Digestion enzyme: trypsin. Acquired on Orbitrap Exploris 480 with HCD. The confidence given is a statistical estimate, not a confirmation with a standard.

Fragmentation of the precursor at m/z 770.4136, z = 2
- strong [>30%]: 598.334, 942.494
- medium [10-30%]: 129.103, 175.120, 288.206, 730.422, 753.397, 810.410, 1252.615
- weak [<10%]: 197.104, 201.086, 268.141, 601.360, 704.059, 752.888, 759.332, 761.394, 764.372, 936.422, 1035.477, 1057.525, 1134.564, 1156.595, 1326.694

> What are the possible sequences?
GRAVVDPDEALEIR
Confidence: confident
Other candidates: nothing close

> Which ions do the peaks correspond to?
y1 = 175.120, b2-NH3 = 197.104, internal-EA = 201.086, b3-NH3 = 268.141, y2 = 288.206, b6 = 598.334, y5 = 601.360, y6 = 730.422, p-H2O^2 = 761.394, b8 = 810.410, y8 = 942.494, y9 = 1057.525, y10 = 1156.595, b12 = 1252.615, y12 = 1326.694